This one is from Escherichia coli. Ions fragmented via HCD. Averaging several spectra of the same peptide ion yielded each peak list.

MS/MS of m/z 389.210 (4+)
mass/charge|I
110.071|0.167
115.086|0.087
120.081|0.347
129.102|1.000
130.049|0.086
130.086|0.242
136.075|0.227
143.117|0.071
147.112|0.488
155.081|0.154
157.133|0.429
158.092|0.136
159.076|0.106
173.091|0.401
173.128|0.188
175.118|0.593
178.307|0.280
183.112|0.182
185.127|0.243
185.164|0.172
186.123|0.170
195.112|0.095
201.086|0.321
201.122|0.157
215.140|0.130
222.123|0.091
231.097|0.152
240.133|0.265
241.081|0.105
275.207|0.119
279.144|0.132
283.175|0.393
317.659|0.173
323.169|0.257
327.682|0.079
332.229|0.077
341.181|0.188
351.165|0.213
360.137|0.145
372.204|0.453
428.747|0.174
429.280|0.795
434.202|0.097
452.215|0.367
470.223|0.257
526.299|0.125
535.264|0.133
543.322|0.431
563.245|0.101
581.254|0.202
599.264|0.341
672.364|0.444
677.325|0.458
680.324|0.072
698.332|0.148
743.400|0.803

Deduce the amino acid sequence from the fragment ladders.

The precursor ion at m/z 389.210 carries charge 4+, so its neutral mass is 1552.811 Da.

y fragments, read from the C-terminus, starting with one water and one proton (19.018):
y1 147.112: +128.094 = K
y2 275.207: +128.095 = K
y3 332.229: +57.022 = G
y4 429.280: +97.051 = P
y5 543.322: +114.042 = N
y6 672.364: +129.042 = E
y7 743.400: +71.036 = A
MH+ - last y ion: 810.42 = residues left unassigned

Beginning at a proton (1.007), read the b ions from the N-terminus:
b ion 240.133: +239.126 = residues left unassigned
b ion 341.181: +101.048 = T
b ion 470.223: +129.042 = E
b ion 599.264: +129.041 = E
b ion 698.332: +99.068 = V

Across the two ladders, b 698.332 to the complement of y 743.400: 113.09 = L/I

Partial sequence: <239.126>TEEVLAENPGKK. I and L are not distinguished.

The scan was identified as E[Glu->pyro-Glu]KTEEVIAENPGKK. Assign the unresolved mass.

Gap 239.126 -> E[Glu->pyro-Glu]K (239.127)
Whole peptide: calculated 1552.810 Da, measured 1552.811.

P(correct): 99%
Marked peaks:
  147.112 y1 +K
  275.207 y2 +K
  332.229 y3 +G
  429.280 y4 +P
  543.322 y5 +N
  672.364 y6 +E
  743.400 y7 +A
  372.204 y7²⁺
  428.747 y8²⁺ +I
  240.133 b2 +E[Glu->pyro-Glu]K
  341.181 b3 +T
  470.223 b4 +E
  599.264 b5 +E
  698.332 b6 +V
  129.102 y1-H2O
  130.086 y1-NH3
  526.299 y5-NH3
  327.682 y6-H2O²⁺
  222.123 b2-H2O
  323.169 b3-H2O
  452.215 b4-H2O
  581.254 b5-H2O
  680.324 b6-H2O
  155.081 internal-PG
  157.133 internal-IA-CO
  173.091 internal-AE-CO
  185.127 internal-IA
  186.123 internal-GK
  201.086 internal-AE
  231.097 internal-TE
  283.175 internal-PGK
  360.137 internal-TEE